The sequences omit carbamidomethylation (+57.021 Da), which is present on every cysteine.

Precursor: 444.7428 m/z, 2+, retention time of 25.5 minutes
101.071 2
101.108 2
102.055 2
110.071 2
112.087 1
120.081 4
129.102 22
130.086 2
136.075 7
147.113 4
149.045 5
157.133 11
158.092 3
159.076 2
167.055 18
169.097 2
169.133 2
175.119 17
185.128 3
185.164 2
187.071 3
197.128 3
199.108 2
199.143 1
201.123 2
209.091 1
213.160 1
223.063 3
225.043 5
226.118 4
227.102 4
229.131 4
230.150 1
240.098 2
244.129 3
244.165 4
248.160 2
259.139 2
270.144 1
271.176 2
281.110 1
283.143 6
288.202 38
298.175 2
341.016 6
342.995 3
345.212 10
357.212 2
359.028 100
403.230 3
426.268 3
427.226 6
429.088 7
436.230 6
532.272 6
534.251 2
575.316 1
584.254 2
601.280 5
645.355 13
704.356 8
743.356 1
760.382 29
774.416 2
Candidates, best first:
#1 KDIEDLR (confidence 99%)
Modifications: none
Bonds covered: 6 of 6
Protein match: Serine hydroxymethyltransferase (AXG93_3384s1890, A0A176WFM8)
Position in protein: 505-511
Species: Marchantia polymorpha
Neutral mass: 887.471 Da
Order taken from the database: none
Ion assignments: 175.119 y1, 288.202 y2, 403.230 y3, 532.272 y4, 645.355 y5, 760.382 y6, 244.129 b2, 357.212 b3, 601.280 b5, 158.092 y1-17, 271.176 y2-17, 743.356 y6-17, 226.118 b2-18, 227.102 b2-17, 584.254 b5-17, 101.108 a1, 436.230 precursor-17(2+), 102.055 E immonium, 112.087 R-17 immonium

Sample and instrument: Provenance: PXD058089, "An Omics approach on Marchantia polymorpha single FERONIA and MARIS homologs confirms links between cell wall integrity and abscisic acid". The sample comes from Marchantia polymorpha. Recorded for this sample: run type: fraction series; material: thallus with rhizoids; pooled conditions: Tak-1, Tak-2, Mpfer-1, Mpmri-1; extract: strong cation exchange fractionation; fraction: SCX fraction 6. Digested with trypsin. MS/MS on Q Exactive Plus, fragmentation by HCD.